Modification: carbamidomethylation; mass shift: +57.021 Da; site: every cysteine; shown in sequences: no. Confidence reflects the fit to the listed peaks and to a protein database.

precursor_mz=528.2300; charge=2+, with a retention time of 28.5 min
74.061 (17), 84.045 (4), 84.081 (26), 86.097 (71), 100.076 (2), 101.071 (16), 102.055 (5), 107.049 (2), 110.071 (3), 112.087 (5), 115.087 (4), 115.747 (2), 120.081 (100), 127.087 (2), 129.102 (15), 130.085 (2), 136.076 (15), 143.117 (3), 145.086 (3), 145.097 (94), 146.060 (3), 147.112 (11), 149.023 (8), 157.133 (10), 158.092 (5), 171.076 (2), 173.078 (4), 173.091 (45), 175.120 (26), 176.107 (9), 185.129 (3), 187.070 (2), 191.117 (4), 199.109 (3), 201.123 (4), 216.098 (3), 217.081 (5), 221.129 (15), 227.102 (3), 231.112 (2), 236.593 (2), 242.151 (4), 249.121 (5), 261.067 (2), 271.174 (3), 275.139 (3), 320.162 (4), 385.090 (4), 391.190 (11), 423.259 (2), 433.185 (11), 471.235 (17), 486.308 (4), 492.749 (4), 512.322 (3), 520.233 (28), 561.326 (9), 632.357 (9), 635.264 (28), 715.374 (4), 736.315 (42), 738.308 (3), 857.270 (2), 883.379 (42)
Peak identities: 175.120 -> y1 +R, 391.190 -> y3 +SE, 520.233 -> y4 +E, 635.264 -> y5 +D, 736.315 -> y6 +T, 883.379 -> y7 +F, 173.091 -> b2 +TA, 320.162 -> b3 +F, 158.092 -> y1-17, 433.185 -> y7-18^2, 74.061 -> a1, 145.097 -> a2, 217.081 -> int(TD), 84.045 -> immonium E-18, 102.055 -> immonium E, 112.087 -> immonium R-17, 120.081 -> immonium F
Candidate: TAFTDESER (probable, 90%)
Elemental formula: C43H66N12O19
Calculated monoisotopic mass: 1054.4567 Da
Precursor mass error: -10.7 ppm
Intensity explained: 59%
Cleavages seen: 6 of 8
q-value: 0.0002
Observed mass: 1054.445 Da

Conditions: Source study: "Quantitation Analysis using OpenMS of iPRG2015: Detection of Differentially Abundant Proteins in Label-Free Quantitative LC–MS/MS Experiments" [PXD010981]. Source species: Saccharomyces cerevisiae. Recorded for this sample: strain: S288c (ATCC 204508); material: tryptic digest of whole cells with spiked-in protein digests; spike-in mixture: sample 1. Protease for the digest: trypsin. Fragmentation by HCD; spectra measured on Q Exactive.